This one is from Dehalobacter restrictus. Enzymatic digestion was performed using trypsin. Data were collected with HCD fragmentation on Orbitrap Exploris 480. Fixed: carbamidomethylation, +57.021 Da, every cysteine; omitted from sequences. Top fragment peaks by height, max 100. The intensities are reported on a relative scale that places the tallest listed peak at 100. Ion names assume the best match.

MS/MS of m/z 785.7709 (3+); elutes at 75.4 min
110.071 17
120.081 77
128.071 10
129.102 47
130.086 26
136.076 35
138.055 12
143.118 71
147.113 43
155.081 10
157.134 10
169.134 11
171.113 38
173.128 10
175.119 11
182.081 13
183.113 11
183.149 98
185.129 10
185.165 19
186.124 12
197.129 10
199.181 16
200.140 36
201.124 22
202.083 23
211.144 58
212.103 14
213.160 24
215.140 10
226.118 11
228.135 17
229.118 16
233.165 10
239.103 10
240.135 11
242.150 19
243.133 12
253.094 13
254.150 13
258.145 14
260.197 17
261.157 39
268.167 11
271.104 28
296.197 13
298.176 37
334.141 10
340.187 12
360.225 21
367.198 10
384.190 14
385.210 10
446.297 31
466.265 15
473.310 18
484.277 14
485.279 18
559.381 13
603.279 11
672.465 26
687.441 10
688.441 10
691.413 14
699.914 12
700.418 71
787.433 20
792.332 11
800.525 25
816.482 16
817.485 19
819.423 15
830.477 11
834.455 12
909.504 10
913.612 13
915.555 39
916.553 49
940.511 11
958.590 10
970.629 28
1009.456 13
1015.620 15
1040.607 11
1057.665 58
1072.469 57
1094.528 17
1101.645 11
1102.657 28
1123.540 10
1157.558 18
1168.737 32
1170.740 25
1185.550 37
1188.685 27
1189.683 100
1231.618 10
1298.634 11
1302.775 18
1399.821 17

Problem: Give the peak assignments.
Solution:
m/z 110.071: imm H
m/z 120.081: imm F
m/z 129.102: y1-18
m/z 130.086: y1-17
m/z 147.113: y1
m/z 215.140: y4-17^2+
m/z 233.165: a2
m/z 240.135: int(LSG-18)
m/z 258.145: int(LSG)
m/z 260.197: y2
m/z 261.157: b2
m/z 446.297: y4
m/z 559.381: y5
m/z 672.465: y6
m/z 800.525: y7
m/z 913.612: y8
m/z 970.629: y9
m/z 1057.665: y10
m/z 1072.469: b10
m/z 1157.558: a11
m/z 1170.740: y11
m/z 1185.550: b11
m/z 1298.634: b12

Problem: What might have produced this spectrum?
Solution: FLEHNTTGDGLLSGLQLLSVIK [secure, 99%]

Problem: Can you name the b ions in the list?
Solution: b2, b10, b11 and b12.

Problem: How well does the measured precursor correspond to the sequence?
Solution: Using the theoretical m/z of 785.7688, one obtains an error of +2.7 ppm.

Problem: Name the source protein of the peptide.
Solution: Phosphoglucosamine mutase (glmM, A0A857DJG1), residues 330 to 351.

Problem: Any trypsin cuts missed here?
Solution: Count: 0.